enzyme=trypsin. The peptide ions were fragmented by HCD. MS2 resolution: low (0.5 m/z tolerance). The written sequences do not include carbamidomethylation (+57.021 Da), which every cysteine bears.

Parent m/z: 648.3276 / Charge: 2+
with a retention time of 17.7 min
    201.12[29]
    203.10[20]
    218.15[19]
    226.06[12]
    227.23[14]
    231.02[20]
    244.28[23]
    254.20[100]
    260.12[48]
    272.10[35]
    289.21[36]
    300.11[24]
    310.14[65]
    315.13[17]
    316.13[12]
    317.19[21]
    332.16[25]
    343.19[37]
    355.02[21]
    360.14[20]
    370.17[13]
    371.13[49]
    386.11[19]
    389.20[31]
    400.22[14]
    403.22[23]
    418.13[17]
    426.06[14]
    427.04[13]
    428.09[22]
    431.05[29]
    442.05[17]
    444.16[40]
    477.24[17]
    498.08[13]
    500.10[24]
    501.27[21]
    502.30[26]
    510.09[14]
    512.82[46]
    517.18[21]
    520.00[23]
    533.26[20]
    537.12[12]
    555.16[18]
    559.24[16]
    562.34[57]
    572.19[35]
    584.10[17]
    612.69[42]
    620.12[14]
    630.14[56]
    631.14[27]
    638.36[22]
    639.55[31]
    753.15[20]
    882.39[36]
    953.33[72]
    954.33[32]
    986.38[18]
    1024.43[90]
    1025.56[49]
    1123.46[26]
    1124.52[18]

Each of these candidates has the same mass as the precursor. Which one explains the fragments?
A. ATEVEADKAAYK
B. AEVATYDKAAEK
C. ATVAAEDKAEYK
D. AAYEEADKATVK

Result: C, ATVAAEDKAEYK. The b and y ions that match come to 6 for A, 5 for B, 16 for C and 3 for D.

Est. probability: 99%
Marked peaks: 310.14: y2 +YK, 510.09: y4 +AE, 638.36: y5 +K, 882.39: y7 +ED, 953.33: y8 +A, 477.24: y8^2, 1024.43: y9 +A, 512.82: y9^2, 1123.46: y10 +V, 562.34: y10^2, 612.69: y11^2 +T, 272.10: b3 +ATV, 343.19: b4 +A, 986.38: b10, 315.13: a4, 386.11: a5, 639.55: p-18^2, 954.33: y8 isotope, 1025.56: y9 isotope, 1124.52: y10 isotope